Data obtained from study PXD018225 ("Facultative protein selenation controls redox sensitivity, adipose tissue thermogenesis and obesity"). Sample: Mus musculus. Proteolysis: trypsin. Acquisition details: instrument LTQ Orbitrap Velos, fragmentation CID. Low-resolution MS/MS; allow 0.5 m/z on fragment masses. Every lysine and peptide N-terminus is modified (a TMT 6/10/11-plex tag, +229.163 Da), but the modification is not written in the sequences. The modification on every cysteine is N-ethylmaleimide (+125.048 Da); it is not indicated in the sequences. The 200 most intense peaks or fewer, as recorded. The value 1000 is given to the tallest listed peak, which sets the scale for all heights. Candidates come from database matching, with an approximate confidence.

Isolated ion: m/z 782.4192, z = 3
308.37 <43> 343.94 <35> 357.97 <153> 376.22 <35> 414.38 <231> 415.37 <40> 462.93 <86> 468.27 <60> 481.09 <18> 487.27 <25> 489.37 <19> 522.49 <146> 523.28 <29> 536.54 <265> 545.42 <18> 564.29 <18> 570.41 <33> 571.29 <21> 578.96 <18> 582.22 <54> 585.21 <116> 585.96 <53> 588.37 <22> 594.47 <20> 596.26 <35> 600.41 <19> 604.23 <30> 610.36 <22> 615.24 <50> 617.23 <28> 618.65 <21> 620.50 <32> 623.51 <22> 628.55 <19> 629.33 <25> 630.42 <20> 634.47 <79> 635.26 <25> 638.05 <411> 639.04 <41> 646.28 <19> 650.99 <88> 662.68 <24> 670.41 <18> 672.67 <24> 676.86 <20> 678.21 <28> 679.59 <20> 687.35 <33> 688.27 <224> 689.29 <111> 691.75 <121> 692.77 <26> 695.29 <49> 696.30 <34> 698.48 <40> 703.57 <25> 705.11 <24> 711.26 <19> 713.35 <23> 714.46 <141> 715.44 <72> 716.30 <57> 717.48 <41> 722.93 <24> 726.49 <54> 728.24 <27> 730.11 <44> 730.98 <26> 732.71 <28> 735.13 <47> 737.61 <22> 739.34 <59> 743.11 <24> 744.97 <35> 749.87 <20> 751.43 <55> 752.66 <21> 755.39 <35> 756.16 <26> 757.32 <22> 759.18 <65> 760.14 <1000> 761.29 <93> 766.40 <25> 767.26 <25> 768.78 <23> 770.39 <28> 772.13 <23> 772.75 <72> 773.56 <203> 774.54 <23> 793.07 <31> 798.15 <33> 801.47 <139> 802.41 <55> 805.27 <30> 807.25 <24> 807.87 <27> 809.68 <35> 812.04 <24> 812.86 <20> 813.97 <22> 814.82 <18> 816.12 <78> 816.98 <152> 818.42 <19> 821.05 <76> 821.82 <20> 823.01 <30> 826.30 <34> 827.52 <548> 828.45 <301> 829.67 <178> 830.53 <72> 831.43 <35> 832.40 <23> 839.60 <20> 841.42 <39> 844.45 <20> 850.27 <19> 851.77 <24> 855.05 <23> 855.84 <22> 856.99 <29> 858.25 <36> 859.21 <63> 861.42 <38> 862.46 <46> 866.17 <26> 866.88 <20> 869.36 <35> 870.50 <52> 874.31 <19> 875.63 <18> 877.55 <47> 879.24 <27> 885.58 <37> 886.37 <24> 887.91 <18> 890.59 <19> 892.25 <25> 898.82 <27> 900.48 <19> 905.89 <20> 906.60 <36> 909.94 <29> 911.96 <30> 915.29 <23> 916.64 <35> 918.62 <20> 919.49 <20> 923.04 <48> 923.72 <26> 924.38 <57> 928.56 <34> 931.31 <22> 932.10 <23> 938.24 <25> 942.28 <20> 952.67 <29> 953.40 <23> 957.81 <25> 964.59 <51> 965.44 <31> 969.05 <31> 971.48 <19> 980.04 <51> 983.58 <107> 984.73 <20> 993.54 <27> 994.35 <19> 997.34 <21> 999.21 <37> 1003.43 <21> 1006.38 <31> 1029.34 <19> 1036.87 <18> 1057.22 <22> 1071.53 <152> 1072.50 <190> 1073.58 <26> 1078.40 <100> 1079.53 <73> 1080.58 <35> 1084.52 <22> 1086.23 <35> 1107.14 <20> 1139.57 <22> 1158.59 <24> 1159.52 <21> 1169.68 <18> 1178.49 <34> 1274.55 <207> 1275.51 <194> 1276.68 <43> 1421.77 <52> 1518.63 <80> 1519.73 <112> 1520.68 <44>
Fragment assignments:
- b4++, 357.97
- b5++, 414.38
- b6++, 462.93
- b2, 468.27
- b7++, 536.54
- b8++, 585.21
- b3, 615.24
- y10++, 638.05
- y5, 688.27
- y5 M+1, 689.29
- b10++, 691.75
- b4, 714.46
- b4 M+1, 715.44
- y12++, 760.14
- y6, 801.47
- y6 M+1, 802.41
- b5, 827.52
- b5 M+1, 828.45
- b7, 1071.53
- y8, 1078.40
- y8 M+1, 1079.53
- y10, 1274.55
- y10 M+1, 1275.51
- y12, 1518.63
Hits:
  THFVLPFPVNYIGECVR (99%)
PTMs: only the fixed ones | Precursor mass error: +5.0 ppm | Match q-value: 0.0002 | Protein match: Presequence protease, mitochondrial (Pitrm1, Q8K411) | Protein positions: 854-870 | Species: Mus musculus | Observed mass: 2344.236 Da